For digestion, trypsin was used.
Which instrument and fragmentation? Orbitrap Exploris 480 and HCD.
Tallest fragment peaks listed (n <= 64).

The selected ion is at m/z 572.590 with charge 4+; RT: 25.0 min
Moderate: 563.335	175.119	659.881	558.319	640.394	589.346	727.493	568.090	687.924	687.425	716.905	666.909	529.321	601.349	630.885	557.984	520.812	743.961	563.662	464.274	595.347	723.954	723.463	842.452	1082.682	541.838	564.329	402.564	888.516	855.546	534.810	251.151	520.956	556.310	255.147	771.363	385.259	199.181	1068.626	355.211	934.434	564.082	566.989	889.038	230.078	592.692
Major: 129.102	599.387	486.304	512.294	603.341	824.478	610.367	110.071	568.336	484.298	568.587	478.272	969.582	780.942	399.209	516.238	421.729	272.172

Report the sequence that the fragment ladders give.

For precursor m/z 572.590 and charge 4+: neutral mass 2286.331 Da.

From a start of water plus a proton (19.018), the y ions read from the C-terminal end:
y1 175.119: +156.101 = R
y2 272.172: +97.053 = P
y3 385.259: +113.087 = L/I
y4 486.304: +101.045 = T
y5 599.387: +113.083 = L/I
y6 727.493: +128.106 = K
y7 855.546: +128.053 = Q
y8 969.582: +114.036 = N
y9 1082.682: +113.100 = L/I
Subtract the last y ion from the whole peptide (MH+): 1204.66 = an unresolved gap

Stepping through the b ions from the N-terminus, beginning from a proton (1.007):
b? 399.209: +398.202 = an unresolved gap
b? 512.294: +113.085 = L/I
b? 640.394: +128.100 = K
b? 842.452: +202.058 = a gap that could be A + M, or C + V, or D + S
b? 1068.626: +226.174 = tentatively L/I + L/I

Joining the ladders at b 1068.626 and y 1082.682: 137.04 = H

From these steps alone: [398.202 Da]LK[202.058 Da][226.174 Da]HLNQKLTLPR. L is written for L/I.

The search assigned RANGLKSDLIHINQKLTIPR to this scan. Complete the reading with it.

398.202 = RANG (calculated 398.203)
202.058 = SD (calculated 202.059)
226.174 = LI (calculated 226.168)
The whole peptide comes to 2286.328 Da, against 2286.331 measured.

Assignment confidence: 99%
Annotated peaks: y1 +R at 175.119 | y2 +P at 272.172 | y3 +I at 385.259 | y4 +T at 486.304 | y5 +L at 599.387 | y6 +K at 727.493 | y7 +Q at 855.546 | y8 +N at 969.582 | y9 +I at 1082.682 | y9++ at 541.838 | y10++ +H at 610.367 | y11++ +I at 666.909 | y12++ +L at 723.463 | y14++ +SD at 824.478 | y15++ +K at 888.516 | y15+++ at 592.692 | b4 at 399.209 | b5 +L at 512.294 | b6 +K at 640.394 | b8 +SD at 842.452 | b8++ at 421.729 | b9++ +L at 478.272 | b10 +I at 1068.626 | b10++ at 534.810 | b11++ +H at 603.341 | b11+++ at 402.564 | b12++ +I at 659.881 | b13++ +N at 716.905 | b14++ +Q at 780.942 | b14+++ at 520.956 | b15+++ +K at 563.662 | b16+++ +L at 601.349 | y2-NH3 at 255.147 | b7-H2O++ at 355.211 | a5 at 484.298 | p-H2O++++ at 568.090 | p-NH3++++ at 568.336 | int(IH) at 251.151 | imm(H) at 110.071 | p-NH3++++ iso1 at 568.587